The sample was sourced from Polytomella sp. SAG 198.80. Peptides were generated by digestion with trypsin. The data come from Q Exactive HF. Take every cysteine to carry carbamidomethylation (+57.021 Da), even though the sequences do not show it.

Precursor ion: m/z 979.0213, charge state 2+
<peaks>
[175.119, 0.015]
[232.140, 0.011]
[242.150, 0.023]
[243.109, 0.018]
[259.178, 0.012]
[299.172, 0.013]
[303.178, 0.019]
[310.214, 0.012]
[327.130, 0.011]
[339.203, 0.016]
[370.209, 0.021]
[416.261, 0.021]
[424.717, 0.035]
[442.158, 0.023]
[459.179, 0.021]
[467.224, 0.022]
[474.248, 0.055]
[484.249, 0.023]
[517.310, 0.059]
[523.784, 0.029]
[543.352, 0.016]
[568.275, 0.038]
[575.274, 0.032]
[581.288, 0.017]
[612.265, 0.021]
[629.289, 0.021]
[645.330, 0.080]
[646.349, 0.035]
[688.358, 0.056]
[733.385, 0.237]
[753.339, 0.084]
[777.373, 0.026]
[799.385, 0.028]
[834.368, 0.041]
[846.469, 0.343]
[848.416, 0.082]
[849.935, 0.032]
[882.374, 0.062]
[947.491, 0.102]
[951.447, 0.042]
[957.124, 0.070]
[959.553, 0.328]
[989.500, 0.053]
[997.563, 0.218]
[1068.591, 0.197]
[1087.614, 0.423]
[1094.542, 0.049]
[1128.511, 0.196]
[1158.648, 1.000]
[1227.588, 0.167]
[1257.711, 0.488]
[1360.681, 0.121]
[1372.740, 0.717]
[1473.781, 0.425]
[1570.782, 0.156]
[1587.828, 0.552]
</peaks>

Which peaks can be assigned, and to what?
y1+ = 175.119, y2+ = 232.140, y3+ = 303.178, y4+ = 416.261, y5+ = 517.310, y6+ = 646.349, y7+ = 733.385, y8+ = 846.469, y9+ = 959.553, y10+ = 1087.614, y11+ = 1158.648, y12+ = 1257.711, y13+ = 1372.740, y14+ = 1473.781, y15+ = 1587.828, b3+ = 242.150, b4+ = 370.209, b5+ = 484.249, b8+ = 799.385, y16-NH3++ = 849.935, b5-NH3+ = 467.224, b6-NH3+ = 568.275, b11-NH3+ = 1094.542, internal QN = 243.109, internal GIQ = 299.172

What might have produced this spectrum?
AGIQNTDVAQLLSETIAGR
Match probability: 99%
Other possibilities: none close